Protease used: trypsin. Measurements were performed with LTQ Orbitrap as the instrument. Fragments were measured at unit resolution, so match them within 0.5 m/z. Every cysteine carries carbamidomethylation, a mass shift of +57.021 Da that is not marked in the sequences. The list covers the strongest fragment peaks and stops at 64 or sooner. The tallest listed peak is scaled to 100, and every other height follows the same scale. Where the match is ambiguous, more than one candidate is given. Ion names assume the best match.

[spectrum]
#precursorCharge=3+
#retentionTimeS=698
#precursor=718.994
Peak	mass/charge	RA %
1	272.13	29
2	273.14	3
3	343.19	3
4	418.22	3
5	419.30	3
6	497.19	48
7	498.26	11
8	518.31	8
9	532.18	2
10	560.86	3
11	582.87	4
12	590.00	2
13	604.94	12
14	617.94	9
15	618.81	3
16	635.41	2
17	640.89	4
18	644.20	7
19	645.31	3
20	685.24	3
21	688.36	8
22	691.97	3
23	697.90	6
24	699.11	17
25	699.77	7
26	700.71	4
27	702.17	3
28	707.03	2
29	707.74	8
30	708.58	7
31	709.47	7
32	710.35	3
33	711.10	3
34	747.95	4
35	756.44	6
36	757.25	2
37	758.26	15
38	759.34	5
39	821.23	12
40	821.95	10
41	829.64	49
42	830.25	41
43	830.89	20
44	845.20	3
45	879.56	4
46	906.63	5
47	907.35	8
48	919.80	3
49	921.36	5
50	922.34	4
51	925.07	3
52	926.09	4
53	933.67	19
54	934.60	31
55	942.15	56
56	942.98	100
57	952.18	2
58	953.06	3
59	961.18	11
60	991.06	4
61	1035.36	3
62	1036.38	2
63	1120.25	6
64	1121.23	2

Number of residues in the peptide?
Residues: 20.

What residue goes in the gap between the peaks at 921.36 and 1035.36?
The step is 114.00; asparagine (N) has residue mass 114.04 and matches it.

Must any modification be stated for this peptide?
Yes, the peptide is modified: oxidation on M15.

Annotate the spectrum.
- y2+, 272.13
- y3+, 343.19
- y5+ or b4+, 497.19
- b11++, 560.86
- y10++, 582.87
- b12++, 617.94
- y6+, 644.20
- y6+ M+1, 645.31
- b13++, 699.11
- b14++, 756.44
- y7+, 758.26
- y7+ M+1, 759.34
- b15++ or y16++, 829.64
- y8+, 921.36
- y8+ M+1, 922.34
- b18-H2O++ or b18-NH3++, 933.67
- b18++, 942.15
- y18++, 961.18
- y9+, 1035.36

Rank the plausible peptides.
AYYVSAHGAAENYNM[+15.9949]PGAPR
Probability correct: 0.99

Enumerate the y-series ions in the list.
y2, y3, y6, y7, y8, y9, y10 and y18.

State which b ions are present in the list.
b11, b12, b13, b14 and b18.

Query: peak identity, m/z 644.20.
It is y6+ at m/z 644.20: the last 6 residues (MPGAPR), charge 1+.

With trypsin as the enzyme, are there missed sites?
Missed sites: 0.